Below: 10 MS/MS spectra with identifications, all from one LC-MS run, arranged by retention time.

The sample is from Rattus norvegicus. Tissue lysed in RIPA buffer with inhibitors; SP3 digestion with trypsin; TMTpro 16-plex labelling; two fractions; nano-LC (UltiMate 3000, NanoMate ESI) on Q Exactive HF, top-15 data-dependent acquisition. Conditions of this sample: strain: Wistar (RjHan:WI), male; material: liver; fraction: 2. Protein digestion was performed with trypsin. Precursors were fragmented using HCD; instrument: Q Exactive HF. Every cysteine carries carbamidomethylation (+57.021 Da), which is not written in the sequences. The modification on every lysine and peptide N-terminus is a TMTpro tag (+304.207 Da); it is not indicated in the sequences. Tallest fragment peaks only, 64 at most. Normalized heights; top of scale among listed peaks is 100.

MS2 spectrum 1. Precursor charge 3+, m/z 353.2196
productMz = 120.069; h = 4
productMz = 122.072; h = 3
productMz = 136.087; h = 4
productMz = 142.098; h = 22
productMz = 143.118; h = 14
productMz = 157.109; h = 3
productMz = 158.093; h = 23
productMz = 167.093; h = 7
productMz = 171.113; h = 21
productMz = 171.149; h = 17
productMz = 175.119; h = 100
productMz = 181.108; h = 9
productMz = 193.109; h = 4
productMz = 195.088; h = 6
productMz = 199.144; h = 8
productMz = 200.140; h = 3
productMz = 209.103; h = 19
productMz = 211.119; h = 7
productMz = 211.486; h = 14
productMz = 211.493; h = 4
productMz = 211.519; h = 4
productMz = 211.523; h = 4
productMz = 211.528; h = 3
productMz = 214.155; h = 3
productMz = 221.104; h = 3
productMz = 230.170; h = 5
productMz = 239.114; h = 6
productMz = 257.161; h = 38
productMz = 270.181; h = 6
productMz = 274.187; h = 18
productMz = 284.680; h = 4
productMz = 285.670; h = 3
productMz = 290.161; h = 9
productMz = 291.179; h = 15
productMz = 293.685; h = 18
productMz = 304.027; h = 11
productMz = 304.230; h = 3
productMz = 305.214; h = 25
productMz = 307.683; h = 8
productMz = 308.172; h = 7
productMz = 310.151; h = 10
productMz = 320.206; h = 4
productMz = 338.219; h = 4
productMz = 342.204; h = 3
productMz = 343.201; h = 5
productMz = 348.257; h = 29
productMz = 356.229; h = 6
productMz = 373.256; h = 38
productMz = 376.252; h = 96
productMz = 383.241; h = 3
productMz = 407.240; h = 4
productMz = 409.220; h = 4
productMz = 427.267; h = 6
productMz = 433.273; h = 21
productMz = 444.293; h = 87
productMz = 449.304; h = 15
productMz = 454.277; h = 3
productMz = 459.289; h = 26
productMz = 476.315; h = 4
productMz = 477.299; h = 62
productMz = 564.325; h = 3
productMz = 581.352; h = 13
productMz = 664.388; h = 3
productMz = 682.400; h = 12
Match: ATHAVVR [0.99]
Mods: only the fixed ones; Error: +0.5 ppm; Bond coverage: 6 of 6; Observed mass: 1056.637 Da
Annotated peaks:
143.12 internal-AV-CO
157.11 y1-H2O
158.09 y1-NH3
171.11 internal-AV
171.15 internal-VV-CO
175.12 y1
181.11 internal-HA-CO
199.14 internal-VV
209.10 internal-HA
211.12 internal-TH-CO
221.10 internal-TH-H2O
239.11 internal-TH
257.16 y2-NH3
270.18 internal-AVV
274.19 y2
291.18 y5++
305.21 whole tag
307.68 b3++
308.17 internal-HAV
310.15 internal-THA
343.20 b4++
348.26 a1
356.23 y3-NH3
373.26 y3
376.25 b1
407.24 internal-HAVV
409.22 internal-THAV
427.27 y4-NH3
444.29 y4
449.30 a2
459.29 b2-H2O
477.30 b2
564.33 y5-NH3
581.35 y5
664.39 y6-H2O
682.40 y6

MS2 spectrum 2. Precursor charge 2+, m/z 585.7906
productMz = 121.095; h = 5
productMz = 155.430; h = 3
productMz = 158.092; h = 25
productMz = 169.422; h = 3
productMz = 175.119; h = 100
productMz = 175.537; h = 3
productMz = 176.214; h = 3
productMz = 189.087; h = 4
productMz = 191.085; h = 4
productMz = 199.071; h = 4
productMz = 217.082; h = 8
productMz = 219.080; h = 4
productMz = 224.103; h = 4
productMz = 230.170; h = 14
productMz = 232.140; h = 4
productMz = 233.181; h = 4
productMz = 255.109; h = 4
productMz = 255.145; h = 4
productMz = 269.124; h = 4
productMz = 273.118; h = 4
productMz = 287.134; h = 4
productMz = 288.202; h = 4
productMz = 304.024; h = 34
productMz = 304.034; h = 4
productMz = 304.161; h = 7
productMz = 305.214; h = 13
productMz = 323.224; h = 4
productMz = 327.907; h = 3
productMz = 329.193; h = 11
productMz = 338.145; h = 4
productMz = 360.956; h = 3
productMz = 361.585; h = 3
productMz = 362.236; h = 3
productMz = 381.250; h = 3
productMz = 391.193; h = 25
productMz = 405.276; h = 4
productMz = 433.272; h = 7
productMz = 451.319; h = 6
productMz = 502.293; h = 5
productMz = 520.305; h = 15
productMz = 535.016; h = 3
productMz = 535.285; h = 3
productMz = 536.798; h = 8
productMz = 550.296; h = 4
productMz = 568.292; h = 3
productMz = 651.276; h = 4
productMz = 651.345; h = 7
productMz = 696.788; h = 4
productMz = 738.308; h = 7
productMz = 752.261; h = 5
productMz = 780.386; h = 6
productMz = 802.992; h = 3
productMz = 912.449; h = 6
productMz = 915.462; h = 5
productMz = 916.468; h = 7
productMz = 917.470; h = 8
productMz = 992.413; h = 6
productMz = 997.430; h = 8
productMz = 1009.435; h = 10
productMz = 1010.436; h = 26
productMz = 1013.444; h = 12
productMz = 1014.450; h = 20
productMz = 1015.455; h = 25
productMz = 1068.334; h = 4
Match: QSMESER [0.99]
Mods: only the fixed ones; Error: -0.4 ppm; Bond coverage: 6 of 6; Observed mass: 1169.567 Da
Annotated peaks:
158.09 y1-NH3
175.12 y1
287.13 y2-NH3
304.16 y2
305.21 whole tag
391.19 y3
405.28 a1
433.27 b1
502.29 b2-H2O
520.31 b2
651.28 y5
651.35 b3
738.31 y6
780.39 b4

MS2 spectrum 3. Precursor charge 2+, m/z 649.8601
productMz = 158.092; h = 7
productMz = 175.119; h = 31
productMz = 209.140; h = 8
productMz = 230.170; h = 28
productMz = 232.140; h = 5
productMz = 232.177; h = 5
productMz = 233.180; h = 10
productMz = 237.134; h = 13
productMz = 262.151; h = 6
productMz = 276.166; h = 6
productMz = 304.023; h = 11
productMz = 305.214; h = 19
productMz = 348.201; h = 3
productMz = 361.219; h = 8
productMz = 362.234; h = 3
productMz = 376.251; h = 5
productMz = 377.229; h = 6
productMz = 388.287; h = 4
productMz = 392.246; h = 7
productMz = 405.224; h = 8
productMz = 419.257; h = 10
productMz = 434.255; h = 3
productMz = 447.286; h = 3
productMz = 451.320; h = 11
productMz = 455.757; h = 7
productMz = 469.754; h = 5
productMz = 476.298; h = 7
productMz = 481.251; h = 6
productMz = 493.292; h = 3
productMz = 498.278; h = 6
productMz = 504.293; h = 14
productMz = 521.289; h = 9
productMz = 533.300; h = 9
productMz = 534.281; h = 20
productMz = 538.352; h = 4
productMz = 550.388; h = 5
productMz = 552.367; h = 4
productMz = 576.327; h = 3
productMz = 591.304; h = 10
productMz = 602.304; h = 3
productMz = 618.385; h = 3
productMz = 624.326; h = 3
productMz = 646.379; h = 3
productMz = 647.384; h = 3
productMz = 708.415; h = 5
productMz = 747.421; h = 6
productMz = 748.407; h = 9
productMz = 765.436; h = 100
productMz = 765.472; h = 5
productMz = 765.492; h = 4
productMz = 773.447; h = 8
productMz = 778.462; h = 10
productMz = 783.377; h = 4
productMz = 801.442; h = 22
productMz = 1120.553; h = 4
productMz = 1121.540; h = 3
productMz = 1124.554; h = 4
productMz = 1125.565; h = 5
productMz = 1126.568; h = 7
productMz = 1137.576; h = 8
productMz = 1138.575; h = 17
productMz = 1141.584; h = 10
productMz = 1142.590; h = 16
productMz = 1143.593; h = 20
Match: GGDGPLHVSR [0.99]
Mods: only the fixed ones; Error: -0.5 ppm; Bond coverage: 8 of 9; Observed mass: 1297.706 Da
Annotated peaks:
158.09 y1-NH3
175.12 y1
209.14 internal-HV-CO
237.13 internal-HV
262.15 y2
305.21 whole tag
348.20 internal-PLH
361.22 y3
362.23 b1
405.22 internal-GPLH
419.26 b2
469.75 b7++
481.25 y4-NH3
498.28 y4
534.28 b3
591.30 b4
708.42 y6
747.42 y7-H2O
748.41 y7-NH3
765.44 y7
773.45 a6
801.44 b6

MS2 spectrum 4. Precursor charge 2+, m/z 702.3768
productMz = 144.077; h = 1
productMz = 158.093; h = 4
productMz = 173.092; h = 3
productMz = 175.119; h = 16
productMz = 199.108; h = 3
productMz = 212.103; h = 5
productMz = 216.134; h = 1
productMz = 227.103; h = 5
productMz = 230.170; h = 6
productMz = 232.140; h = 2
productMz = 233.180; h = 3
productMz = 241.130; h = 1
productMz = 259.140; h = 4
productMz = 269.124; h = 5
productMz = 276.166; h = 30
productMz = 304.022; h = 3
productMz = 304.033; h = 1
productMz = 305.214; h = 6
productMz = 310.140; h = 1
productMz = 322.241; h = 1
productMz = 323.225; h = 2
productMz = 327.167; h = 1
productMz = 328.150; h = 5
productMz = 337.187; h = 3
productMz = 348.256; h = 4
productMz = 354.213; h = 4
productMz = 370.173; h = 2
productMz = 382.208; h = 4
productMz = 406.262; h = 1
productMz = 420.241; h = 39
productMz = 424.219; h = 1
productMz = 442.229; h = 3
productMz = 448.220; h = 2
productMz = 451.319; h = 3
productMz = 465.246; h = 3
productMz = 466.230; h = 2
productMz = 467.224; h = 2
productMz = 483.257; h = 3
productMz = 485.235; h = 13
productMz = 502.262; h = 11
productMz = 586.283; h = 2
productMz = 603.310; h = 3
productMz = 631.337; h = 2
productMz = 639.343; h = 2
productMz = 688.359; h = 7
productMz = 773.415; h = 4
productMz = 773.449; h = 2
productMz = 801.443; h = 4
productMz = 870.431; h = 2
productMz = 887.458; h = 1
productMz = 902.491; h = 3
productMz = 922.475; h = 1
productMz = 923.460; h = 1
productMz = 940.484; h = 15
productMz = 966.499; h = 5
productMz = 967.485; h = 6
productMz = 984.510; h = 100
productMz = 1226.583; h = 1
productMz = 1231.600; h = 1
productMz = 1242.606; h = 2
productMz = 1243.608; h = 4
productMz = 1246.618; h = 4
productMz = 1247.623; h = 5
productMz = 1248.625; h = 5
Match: DPNGLTPETR [0.99]
Mods: only the fixed ones; Error: +1.0 ppm; Bond coverage: 8 of 9; Observed mass: 1402.739 Da
Annotated peaks:
158.09 y1-NH3
175.12 y1
199.11 internal-TP
212.10 internal-PN
227.10 internal-PE
259.14 y2-NH3
269.12 internal-PNG
276.17 y2
305.21 whole tag
310.14 internal-TPE-H2O
328.15 internal-TPE
382.21 internal-PNGL
420.24 b1
483.26 internal-PNGLT
485.24 y4-NH3
502.26 y4
586.28 y5-NH3
603.31 y5
631.34 b3
688.36 b4
773.42 y7
773.45 a5
801.44 b5
870.43 y8-NH3
887.46 y8
902.49 b6
966.50 y9-H2O
967.49 y9-NH3
984.51 y9

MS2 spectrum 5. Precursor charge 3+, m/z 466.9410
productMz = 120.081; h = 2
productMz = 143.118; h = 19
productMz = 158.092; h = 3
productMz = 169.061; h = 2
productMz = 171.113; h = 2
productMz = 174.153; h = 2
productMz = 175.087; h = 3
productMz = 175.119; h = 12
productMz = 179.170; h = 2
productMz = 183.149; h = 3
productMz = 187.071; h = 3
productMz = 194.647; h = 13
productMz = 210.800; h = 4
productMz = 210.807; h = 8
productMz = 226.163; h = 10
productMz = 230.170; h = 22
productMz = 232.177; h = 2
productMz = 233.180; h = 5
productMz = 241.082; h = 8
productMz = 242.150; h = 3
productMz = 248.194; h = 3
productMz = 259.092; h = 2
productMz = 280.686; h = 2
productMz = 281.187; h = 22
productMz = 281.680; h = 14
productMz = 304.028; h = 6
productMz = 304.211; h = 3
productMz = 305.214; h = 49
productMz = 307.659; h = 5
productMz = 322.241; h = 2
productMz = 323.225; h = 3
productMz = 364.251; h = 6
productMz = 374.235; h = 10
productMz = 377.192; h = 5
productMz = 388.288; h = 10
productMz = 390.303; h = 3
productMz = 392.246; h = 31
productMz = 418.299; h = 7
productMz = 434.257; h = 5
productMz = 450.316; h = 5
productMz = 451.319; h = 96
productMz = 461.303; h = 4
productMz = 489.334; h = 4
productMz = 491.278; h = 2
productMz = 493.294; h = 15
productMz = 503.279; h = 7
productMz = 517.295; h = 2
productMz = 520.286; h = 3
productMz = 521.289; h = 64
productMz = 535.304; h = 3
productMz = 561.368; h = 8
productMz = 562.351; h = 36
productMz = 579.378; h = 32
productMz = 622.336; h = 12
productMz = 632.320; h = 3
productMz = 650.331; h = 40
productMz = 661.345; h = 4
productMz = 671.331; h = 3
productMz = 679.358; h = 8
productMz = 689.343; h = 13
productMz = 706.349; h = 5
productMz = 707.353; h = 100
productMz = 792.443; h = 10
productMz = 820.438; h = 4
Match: SEEGLQK [0.99]
Mods: only the fixed ones; Error: +0.0 ppm; Bond coverage: 6 of 6; Observed mass: 1397.801 Da
Annotated peaks:
143.12 internal-GL-CO
169.06 internal-EG-H2O
171.11 internal-GL
187.07 internal-EG
226.16 y1++
241.08 internal-EE-H2O
242.15 internal-LQ
259.09 internal-EE
281.68 y2-NH3++
305.21 whole tag
364.25 a1
392.25 b1
451.32 y1
493.29 a2
503.28 b2-H2O
521.29 b2
561.37 y2-H2O
562.35 y2-NH3
579.38 y2
622.34 a3
632.32 b3-H2O
650.33 b3
679.36 a4
689.34 b4-H2O
707.35 b4
792.44 a5
820.44 b5

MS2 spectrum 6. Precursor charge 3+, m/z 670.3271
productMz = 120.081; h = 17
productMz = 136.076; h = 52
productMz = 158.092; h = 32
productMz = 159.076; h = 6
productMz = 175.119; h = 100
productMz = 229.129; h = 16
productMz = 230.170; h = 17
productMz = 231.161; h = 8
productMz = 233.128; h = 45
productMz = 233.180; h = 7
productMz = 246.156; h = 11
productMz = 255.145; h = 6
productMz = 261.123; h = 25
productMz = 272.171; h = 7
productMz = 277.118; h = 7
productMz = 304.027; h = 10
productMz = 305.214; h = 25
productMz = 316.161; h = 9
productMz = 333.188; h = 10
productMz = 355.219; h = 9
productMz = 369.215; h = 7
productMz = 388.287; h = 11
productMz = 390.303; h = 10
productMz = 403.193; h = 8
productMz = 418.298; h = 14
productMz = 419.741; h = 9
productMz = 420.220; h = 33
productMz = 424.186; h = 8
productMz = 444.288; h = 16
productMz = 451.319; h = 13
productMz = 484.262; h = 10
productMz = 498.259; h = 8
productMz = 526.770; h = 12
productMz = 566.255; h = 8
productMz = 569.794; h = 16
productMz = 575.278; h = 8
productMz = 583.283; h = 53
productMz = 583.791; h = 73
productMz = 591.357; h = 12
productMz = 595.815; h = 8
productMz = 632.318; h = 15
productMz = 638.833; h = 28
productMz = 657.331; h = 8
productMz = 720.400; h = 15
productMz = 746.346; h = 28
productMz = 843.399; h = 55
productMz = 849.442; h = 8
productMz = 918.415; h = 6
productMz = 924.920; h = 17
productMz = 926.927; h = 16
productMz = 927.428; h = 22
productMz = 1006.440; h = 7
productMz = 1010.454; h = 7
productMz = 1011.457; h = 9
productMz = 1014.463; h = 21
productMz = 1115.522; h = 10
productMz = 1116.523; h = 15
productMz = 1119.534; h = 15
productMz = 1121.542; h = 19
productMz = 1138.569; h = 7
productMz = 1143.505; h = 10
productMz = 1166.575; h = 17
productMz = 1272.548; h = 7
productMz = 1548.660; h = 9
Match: RFEEEGNPYYSSAR [0.99]
Mods: only the fixed ones; Error: -0.8 ppm; Bond coverage: 12 of 13; Observed mass: 2007.959 Da
Annotated peaks:
120.08 imm(F)
136.08 imm(Y)
158.09 y1-NH3
159.08 internal-SA
175.12 y1
229.13 y2-NH3
231.16 b1++
233.13 internal-PY-CO
246.16 y2
261.12 internal-PY
277.12 internal-FE
305.21 whole tag
316.16 y3-NH3
333.19 y3
369.22 b3++
403.19 y4-NH3
420.22 y4
424.19 internal-PYY
498.26 b5++
526.77 b6++
566.26 y5-NH3
575.28 b7-NH3++
583.28 y5
583.79 b7++
591.36 b2-NH3
632.32 b8++
720.40 b3-NH3
746.35 y6
843.40 y7
849.44 b4-NH3
1014.46 y9
1143.51 y10
1166.58 b7
1272.55 y11
1548.66 y13

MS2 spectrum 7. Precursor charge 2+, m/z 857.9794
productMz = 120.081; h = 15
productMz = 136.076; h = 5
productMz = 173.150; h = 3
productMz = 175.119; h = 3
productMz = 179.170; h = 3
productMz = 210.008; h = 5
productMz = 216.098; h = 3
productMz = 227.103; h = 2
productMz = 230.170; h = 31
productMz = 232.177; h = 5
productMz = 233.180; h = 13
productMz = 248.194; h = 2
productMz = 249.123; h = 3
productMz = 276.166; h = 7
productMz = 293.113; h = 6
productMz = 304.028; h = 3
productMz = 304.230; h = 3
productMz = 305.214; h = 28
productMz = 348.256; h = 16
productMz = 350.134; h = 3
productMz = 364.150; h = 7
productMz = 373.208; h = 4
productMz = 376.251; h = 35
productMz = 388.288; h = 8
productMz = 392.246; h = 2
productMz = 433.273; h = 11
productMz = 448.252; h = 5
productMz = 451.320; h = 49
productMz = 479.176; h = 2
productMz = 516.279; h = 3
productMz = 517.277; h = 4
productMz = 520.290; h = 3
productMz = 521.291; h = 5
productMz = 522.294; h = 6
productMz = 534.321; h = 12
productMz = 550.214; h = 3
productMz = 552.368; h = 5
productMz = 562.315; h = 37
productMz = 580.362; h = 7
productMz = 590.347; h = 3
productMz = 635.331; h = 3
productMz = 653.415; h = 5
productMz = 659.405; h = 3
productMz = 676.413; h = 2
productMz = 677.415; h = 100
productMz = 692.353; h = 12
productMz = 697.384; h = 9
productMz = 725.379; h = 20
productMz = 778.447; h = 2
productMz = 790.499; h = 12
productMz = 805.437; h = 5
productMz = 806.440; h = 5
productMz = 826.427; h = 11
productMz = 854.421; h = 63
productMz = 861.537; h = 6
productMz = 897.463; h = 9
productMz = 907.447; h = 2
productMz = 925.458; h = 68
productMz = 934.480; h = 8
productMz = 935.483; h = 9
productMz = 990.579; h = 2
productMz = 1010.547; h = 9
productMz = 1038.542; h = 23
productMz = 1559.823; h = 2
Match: AGEYEALPEK [0.99]
Mods: only the fixed ones; Error: +0.5 ppm; Bond coverage: 9 of 9; Observed mass: 1713.944 Da
Annotated peaks:
136.08 imm(Y)
227.10 internal-PE
293.11 internal-EY
305.21 whole tag
348.26 a1
350.13 internal-GEY
364.15 internal-YEA
376.25 b1
433.27 b2
451.32 y1
479.18 internal-GEYE
534.32 a3
562.32 b3
580.36 y2
659.41 y3-H2O
677.42 y3
697.38 a4
725.38 b4
790.50 y4
826.43 a5
854.42 b5
861.54 y5
897.46 a6
907.45 b6-H2O
925.46 b6
990.58 y6
1010.55 a7
1038.54 b7

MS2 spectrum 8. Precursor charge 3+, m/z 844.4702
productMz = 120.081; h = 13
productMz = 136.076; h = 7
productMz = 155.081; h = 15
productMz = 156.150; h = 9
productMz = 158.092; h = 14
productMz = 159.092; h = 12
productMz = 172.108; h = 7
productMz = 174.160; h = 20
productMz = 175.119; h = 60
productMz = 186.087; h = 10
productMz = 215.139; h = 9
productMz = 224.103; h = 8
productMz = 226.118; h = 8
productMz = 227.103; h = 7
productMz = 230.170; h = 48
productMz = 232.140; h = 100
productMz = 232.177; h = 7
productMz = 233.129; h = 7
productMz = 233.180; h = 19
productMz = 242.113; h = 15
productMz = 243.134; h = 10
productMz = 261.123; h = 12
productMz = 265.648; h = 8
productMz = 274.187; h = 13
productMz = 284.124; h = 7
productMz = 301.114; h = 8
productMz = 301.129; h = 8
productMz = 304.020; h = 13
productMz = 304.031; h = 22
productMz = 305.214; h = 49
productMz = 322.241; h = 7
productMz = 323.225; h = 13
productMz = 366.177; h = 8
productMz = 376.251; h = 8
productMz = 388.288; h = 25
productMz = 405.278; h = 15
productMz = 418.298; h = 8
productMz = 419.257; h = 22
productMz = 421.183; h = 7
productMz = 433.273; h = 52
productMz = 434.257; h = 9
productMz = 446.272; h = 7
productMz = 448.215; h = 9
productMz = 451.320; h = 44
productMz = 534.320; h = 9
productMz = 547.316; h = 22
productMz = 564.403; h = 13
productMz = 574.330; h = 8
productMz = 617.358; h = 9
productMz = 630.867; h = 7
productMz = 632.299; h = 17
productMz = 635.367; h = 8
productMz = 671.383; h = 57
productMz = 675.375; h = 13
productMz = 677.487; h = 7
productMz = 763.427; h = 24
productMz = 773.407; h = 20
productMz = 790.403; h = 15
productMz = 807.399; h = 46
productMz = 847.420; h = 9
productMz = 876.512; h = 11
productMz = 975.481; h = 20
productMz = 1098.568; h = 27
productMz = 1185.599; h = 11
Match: QTTQISSELKPYVTDGR [0.99]
Mods: only the fixed ones; Error: -0.0 ppm; Bond coverage: 9 of 16; Observed mass: 2530.389 Da
Annotated peaks:
136.08 imm(Y)
158.09 y1-NH3
175.12 y1
232.14 y2
305.21 whole tag
405.28 a1
433.27 b1
448.22 y4
534.32 b2
617.36 b3-H2O
635.37 b3
763.43 b4
807.40 y7
876.51 b5

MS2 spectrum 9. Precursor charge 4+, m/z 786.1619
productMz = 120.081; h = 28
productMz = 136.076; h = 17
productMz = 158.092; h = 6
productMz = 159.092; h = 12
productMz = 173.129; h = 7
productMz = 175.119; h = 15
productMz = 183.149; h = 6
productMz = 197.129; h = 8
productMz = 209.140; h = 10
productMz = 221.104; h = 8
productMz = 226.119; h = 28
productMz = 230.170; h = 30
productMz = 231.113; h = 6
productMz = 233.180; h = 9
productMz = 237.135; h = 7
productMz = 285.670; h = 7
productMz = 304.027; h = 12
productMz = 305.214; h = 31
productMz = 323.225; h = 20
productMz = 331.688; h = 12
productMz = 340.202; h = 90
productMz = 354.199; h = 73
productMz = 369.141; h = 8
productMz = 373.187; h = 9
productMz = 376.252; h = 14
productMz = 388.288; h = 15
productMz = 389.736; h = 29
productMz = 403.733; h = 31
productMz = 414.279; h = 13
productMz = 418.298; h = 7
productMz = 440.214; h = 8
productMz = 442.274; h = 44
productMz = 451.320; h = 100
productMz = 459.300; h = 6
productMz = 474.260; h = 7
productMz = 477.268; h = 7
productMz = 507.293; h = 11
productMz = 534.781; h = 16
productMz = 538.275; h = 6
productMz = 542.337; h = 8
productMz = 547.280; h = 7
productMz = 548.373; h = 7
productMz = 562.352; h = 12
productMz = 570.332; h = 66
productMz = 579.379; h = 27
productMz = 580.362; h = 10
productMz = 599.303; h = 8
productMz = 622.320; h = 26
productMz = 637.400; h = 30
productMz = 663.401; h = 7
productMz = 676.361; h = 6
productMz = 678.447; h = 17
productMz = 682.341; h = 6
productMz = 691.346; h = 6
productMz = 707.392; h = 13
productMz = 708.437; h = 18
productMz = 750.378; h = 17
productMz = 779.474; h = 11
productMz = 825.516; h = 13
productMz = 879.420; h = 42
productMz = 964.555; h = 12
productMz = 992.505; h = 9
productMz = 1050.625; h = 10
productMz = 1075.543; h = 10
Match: HQHVFDETTLNSFM[Oxidation]GLGQAAWK [0.90]
Mods: oxidation on M14; Error: +5.9 ppm; Bond coverage: 12 of 21; Observed mass: 3140.618 Da
Annotated peaks:
120.08 imm(F)
159.09 imm(W)
209.14 internal-HV-CO
237.14 internal-HV
285.67 b2++
305.21 whole tag
354.20 b3++
403.73 b4++
414.28 a1
442.27 b1
451.32 y1
477.27 b5++
534.78 b6++
542.34 a2
570.33 b2
599.30 b7++
637.40 y2
691.35 b9-H2O++
707.39 b3
708.44 y3
779.47 y4
964.56 y6

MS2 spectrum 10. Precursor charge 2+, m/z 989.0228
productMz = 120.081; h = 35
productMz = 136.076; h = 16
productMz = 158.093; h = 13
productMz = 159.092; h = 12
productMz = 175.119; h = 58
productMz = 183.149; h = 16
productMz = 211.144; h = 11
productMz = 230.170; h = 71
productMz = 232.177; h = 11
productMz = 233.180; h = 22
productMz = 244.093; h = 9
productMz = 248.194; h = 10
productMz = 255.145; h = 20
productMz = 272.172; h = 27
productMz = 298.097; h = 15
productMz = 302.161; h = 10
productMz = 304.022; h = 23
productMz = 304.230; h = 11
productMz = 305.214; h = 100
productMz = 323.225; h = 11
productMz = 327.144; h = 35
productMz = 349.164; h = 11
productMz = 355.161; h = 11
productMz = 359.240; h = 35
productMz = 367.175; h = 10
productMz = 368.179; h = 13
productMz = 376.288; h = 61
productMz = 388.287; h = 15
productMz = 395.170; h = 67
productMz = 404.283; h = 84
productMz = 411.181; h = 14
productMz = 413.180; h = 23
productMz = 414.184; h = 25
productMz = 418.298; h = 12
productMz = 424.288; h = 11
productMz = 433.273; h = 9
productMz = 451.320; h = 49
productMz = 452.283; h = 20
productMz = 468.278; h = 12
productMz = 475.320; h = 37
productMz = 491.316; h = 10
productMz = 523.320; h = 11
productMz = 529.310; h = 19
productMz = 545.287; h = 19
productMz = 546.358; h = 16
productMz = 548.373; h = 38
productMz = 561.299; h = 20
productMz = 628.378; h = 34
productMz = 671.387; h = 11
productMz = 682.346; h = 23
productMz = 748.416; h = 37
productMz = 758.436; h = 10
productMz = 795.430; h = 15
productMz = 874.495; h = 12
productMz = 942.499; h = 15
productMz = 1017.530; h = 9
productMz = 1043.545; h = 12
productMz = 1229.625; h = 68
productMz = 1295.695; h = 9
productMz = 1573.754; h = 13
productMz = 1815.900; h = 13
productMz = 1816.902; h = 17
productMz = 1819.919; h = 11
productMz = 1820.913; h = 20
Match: VAASDWTFLHCLPR [0.99]
Mods: only the fixed ones; Error: +2.4 ppm; Bond coverage: 11 of 13; Observed mass: 1976.031 Da
Annotated peaks:
120.08 imm(F)
158.09 y1-NH3
159.09 imm(W)
175.12 y1
255.15 y2-NH3
272.17 y2
305.21 whole tag
376.29 a1
404.28 b1
411.18 internal-LHC
475.32 b2
545.29 y4
546.36 b3
682.35 y5
748.42 b5
795.43 y6
942.50 y7
1017.53 b7-H2O
1043.55 y8
1229.63 y9
1295.70 b9
1573.75 y13